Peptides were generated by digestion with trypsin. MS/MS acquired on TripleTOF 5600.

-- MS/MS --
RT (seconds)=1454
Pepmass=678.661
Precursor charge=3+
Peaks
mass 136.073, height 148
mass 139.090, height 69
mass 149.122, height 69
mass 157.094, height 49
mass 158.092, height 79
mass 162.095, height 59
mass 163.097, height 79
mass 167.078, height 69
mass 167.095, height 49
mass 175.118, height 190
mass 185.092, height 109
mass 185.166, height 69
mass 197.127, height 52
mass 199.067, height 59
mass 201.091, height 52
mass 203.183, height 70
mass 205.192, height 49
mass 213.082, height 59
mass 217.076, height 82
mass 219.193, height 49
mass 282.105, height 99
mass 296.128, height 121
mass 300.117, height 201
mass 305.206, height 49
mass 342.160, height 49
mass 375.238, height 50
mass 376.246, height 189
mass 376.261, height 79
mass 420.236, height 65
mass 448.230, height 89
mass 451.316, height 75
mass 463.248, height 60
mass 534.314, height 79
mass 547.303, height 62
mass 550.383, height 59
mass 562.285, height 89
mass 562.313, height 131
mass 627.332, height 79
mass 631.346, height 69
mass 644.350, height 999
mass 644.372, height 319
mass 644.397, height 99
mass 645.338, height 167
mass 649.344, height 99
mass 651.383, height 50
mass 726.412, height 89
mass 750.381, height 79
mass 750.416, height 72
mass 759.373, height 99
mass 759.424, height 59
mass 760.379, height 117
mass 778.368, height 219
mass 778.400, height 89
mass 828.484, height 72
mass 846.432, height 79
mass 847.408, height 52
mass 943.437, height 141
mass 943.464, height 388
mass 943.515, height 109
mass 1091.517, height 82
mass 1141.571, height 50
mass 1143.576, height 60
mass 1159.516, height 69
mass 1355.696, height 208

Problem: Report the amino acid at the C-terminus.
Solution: That is arginine (R).

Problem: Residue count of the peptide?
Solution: 16 amino acid residues.

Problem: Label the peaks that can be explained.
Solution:
y1 175.118
y3 448.230
y4 547.303
y5 644.350
y6 759.373
y8 943.464
b1 376.246
b3 562.313
b4 649.344
b5 778.400
b8 1091.517
y1-NH3 158.092
y5-NH3 627.332
b4-H2O 631.346
b5-H2O 760.379
a3 534.314
internal PS 185.092
internal PV 197.127
internal PSD-H2O 282.105
internal PSD 300.117

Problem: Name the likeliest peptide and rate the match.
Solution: [iTRAQ8plex]-AGESEPSEPSDPVLC[Carbamidomethyl]R
Probability correct: 0.99
Could also be: nothing close

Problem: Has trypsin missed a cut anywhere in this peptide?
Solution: No missed cleavages.